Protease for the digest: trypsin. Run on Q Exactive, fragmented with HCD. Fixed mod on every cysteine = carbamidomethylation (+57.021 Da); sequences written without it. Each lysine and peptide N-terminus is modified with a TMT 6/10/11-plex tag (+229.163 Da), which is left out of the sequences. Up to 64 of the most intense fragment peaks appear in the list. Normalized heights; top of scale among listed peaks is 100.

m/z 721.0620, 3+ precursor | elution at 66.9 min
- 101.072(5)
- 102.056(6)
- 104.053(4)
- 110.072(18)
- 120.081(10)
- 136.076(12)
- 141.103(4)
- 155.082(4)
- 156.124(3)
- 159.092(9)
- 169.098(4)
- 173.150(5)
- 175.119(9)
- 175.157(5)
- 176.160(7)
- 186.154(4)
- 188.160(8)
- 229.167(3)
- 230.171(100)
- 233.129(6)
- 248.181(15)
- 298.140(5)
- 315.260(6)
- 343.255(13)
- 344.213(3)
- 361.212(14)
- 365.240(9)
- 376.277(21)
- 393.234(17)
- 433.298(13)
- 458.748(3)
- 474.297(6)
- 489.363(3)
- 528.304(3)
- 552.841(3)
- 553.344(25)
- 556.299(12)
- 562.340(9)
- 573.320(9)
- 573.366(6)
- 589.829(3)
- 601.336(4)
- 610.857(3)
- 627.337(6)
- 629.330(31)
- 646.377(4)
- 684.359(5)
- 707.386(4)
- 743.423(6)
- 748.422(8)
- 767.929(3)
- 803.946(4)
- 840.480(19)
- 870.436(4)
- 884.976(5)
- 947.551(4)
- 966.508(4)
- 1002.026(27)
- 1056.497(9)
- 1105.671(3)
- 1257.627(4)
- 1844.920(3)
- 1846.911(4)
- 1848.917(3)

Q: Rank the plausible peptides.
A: YYAGWADKWEGK
Match confidence: 99%
Runners-up: none close

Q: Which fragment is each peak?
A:
230.171  tag ion
553.344  y5(2+)
376.277  y1
393.234  b1
433.298  y2
136.076  immonium Y
556.299  b2
1056.497  b7
159.092  immonium W
562.340  y3
365.240  a1
748.422  y4
627.337  b3
102.056  immonium E
684.359  b4
884.976  y11(2+)
646.377  y7(2+)
870.436  b5
707.386  b8(2+)
528.304  a2
767.929  y9(2+)
610.857  y6(2+)
1105.671  y5

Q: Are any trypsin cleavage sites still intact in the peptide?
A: n = 1; after K8.

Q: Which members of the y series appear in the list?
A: y1, y2, y3, y4, y5, y6, y7, y9 and y11.

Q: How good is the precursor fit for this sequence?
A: Referenced to the computed m/z of 721.0610, the error is +1.3 ppm.